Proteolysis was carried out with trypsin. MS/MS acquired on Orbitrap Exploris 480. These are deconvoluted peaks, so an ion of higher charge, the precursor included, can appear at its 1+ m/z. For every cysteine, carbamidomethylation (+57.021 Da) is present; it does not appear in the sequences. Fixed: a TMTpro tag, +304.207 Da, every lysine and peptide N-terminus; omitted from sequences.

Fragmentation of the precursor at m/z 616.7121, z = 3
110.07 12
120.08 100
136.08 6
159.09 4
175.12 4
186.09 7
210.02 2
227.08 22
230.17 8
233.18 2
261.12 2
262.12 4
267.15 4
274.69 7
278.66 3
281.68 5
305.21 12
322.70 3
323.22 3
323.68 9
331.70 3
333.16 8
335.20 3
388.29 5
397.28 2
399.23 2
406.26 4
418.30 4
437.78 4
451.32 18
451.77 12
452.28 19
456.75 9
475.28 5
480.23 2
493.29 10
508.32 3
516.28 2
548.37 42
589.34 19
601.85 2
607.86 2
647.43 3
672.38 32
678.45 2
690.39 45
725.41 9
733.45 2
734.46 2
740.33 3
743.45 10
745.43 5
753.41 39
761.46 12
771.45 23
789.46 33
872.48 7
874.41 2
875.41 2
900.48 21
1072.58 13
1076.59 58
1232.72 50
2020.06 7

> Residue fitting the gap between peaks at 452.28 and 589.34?
It works out to 137.06, which fits histidine (H) (residue mass 137.06).

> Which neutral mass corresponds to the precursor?
(m/z − 1.00728) × 3 = 1847.114 Da.

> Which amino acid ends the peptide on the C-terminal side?
K, that is, lysine.

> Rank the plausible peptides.
FHTVILADVPK
Estimated confidence: 99%

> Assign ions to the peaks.
120.08 [immonium F]; 690.39 [b3]; 548.37 [y2]; 789.46 [b4]; 672.38 [b3-H2O]; 771.45 [b4-H2O]; 452.28 [b1]; 589.34 [b2]; 451.32 [y1]; 761.46 [a4]; 451.77 [b5^2+]; 305.21 [cleaved tag]; 110.07 [immonium H]; 274.69 [y2^2+]; 508.32 [b6^2+]; 397.28 [internal VILA]

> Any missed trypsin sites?
None present.

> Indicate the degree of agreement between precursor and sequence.
That is an error of -1.2 ppm, since the calculated m/z is 616.7128.

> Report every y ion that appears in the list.
y1 and y2.